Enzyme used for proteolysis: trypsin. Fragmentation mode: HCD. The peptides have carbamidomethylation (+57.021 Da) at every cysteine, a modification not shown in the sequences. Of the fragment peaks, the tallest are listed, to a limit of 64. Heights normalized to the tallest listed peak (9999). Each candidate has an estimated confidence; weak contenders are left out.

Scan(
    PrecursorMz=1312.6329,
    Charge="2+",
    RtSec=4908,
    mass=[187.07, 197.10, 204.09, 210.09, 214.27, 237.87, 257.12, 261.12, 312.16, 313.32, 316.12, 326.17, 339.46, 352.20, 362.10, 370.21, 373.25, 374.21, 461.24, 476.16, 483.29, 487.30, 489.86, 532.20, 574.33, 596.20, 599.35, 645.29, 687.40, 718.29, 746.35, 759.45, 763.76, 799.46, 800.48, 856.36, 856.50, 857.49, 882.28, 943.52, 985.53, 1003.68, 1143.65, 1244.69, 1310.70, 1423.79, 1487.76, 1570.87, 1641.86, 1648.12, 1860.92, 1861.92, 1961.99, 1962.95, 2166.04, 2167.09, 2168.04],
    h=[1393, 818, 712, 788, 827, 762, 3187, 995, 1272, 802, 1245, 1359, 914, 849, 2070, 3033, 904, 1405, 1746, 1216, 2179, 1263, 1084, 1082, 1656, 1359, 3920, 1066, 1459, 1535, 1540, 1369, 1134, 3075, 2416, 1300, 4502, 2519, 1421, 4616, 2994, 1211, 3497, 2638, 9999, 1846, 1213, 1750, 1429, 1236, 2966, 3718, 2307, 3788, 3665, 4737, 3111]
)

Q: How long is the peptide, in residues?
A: Number of residues: 24.

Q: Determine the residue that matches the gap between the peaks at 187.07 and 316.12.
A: The gap equals 129.05 and corresponds to glutamate (E), which has a residue mass of 129.04.

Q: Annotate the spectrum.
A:
mz,ion
257.12,y2
370.21,y3
483.29,y4
759.45,y6
856.50,y7
943.52,y8
1143.65,y10
1244.69,y11
1860.92,y17
1961.99,y18
187.07,b2
316.12,b3
352.20,y3-H2O
532.20,b5-H2O
645.29,b6-H2O
374.21,int(PYL)
461.24,int(ISPY)
487.30,int(PYLI)
1861.92,y17 isotope

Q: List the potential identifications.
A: EGEFSLTGSDDEITSISPYLIITH (0.99)

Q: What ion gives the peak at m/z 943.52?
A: That peak, m/z 943.52, is y8: the last 8 residues (SPYLIITH), charge 1+.

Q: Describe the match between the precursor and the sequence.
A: Error -1.1 ppm vs. calculated m/z 1312.6343.